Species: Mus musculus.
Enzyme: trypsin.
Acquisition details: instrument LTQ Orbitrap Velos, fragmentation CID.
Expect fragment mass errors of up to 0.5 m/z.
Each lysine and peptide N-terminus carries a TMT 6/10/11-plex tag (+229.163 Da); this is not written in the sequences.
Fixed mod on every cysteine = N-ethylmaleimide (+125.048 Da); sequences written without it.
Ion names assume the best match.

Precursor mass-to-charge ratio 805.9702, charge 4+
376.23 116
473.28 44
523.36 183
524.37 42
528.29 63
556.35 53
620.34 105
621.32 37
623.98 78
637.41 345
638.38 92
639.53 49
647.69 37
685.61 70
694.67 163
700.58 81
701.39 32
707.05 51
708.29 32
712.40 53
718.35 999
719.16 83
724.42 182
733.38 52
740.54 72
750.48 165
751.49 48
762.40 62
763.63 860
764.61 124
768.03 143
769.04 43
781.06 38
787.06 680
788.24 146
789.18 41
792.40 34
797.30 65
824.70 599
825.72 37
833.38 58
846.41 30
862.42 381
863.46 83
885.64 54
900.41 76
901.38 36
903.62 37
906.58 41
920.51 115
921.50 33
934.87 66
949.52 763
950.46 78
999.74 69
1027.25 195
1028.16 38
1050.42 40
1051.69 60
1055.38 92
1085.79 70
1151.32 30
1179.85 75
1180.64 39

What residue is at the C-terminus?
The residue is lysine (K).

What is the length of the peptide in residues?
Number of residues: 22.

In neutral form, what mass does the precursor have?
A neutral mass of 3219.852 Da follows from (m/z − 1.00728) × 4.

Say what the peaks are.
y1 +K	376.23
y2 +F	523.36
y3 +N	637.41
y4 +L	750.48
y6 +GL	920.51
y7 +M	1051.69
b2 +KL	700.58
b9++	763.63
b11++ +PF	885.64
b13++ +VE	999.74
b15++ +TA	1085.79
b16++ +M	1151.32
b17++ +G	1179.85
y3-NH3	620.34
y2 M+1	524.37
y3-NH3 M+1	621.32
y3 M+1	638.38
b2 M+1	701.39
y4 M+1	751.49
y6 M+1	921.50

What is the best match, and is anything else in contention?
  KLEQPMNLIPFVETAMGLLNFK: 99%

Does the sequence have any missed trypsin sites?
Missed cleavages: 1; C-terminal to K1.